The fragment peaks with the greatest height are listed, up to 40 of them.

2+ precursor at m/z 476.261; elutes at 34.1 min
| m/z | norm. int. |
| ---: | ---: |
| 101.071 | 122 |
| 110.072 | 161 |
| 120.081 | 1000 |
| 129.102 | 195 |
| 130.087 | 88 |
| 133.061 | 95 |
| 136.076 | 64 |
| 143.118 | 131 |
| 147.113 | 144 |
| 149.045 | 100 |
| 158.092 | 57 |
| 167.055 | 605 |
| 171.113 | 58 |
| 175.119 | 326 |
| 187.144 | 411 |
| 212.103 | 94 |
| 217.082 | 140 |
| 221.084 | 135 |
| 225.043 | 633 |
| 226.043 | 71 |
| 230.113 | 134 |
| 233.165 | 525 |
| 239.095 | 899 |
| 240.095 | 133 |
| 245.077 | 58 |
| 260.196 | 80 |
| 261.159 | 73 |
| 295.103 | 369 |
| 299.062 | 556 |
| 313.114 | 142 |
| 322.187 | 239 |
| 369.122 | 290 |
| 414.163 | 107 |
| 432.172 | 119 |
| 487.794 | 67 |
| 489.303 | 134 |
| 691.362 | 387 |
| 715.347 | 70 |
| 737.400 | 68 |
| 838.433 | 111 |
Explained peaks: 101.07 (Q immonium); 120.08 (F immonium); 129.10 (y1-H2O+); 130.09 (y1-NH3+); 147.11 (y1+); 233.17 (a2+); 260.20 (y2+); 261.16 (b2+); 432.17 (internal SDTQ); 489.30 (y4+); 691.36 (y6+); 838.43 (y7+)
Best hit: LFSDTQIK (prob. 0.90)
PTMs: none
Theoretical neutral mass: 950.5073 Da
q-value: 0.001
Peptide ends: one end was not made by the enzyme
Stretches of unproven order: S3-D4, T5-Q6

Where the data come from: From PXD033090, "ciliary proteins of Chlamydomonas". Organism(s): Chlamydomonas reinhardtii. Sample conditions: strain: 21gr (CC-1690, mt+); genotype: wild type; material: cilia. Digested with trypsin. Spectra were acquired by HCD fragmentation; the instrument was Q Exactive HF.